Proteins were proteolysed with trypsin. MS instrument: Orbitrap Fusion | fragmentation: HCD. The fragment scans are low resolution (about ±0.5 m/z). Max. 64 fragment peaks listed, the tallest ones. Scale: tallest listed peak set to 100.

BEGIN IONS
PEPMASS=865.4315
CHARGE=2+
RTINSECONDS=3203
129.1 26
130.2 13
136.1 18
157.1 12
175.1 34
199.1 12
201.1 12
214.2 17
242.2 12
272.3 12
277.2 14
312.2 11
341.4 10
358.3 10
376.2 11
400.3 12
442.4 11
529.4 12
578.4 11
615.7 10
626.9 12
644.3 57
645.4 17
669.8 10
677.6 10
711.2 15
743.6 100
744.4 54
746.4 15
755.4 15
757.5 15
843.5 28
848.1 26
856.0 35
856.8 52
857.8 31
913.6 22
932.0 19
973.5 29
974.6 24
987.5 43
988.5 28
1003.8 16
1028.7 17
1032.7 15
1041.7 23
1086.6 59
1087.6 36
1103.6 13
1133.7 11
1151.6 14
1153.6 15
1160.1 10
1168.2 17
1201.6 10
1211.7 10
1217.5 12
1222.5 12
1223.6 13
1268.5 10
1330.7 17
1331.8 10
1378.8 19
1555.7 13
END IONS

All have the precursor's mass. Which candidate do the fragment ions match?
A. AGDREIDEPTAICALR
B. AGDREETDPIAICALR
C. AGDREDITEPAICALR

Choice C, AGDREDITEPAICALR. Tally of matched b and y ions: 12 for A, 11 for B and 15 for C.

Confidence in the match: almost certain, 99%
Ion assignments: {"y1": 175.1, "y7": 743.6, "y9": 973.5, "y10": 1086.6, "y11": 1201.6, "y12": 1330.7, "b2": 129.1, "b4": 400.3, "b5": 529.4, "b6": 644.3, "b9": 987.5, "b11^2": 578.4, "b12": 1268.5, "b15": 1555.7, "y1-H2O": 157.1, "p-H2O^2": 856.8, "b6 iso1": 645.4, "y7 iso1": 744.4, "b9 iso1": 988.5, "y10 iso1": 1087.6, "y12 iso1": 1331.8}